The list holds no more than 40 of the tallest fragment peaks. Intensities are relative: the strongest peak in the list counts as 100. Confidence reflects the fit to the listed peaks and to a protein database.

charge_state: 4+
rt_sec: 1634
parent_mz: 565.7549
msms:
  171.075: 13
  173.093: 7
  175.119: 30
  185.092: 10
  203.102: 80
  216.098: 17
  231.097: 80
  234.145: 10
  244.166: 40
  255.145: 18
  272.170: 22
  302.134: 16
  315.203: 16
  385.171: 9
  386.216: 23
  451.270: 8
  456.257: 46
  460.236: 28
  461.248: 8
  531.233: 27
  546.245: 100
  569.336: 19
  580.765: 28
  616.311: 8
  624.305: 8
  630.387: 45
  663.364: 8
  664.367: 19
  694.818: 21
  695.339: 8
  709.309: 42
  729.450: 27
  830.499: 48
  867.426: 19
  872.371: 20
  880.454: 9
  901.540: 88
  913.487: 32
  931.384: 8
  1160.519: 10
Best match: TKEEYGHSEVVEYYC[+57.0215]NPR [0.90]
Modified residues: carbamidomethylation on C15
Formula: C98H142N26O34S
Calculated mass: 2258.9902 Da
Precursor error: +0.1 ppm
Share of listed intensity explained: 32%
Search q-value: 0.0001
Neutral mass: 2258.990 Da
Residues the ladder does not order: T1-E9, V11-E12
Fragment assignments: 175.119 is y1 | 272.170 is y2 | 386.216 is y3 | 546.245 is y4 | 709.309 is y5 | 872.371 is y6 | 531.233 is b9^2+ | 1160.519 is b10 | 580.765 is b10^2+ | 694.818 is b12^2+ | 255.145 is y2-NH3

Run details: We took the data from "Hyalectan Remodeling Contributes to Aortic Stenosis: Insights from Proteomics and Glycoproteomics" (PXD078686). Sample source (organism): Homo sapiens. The sample: material: aortic valve leaflet; extract: 4 M guanidine hydrochloride extract (core matrisome), deglycosylated. Protease: trypsin. Acquired on Q Exactive HF with HCD.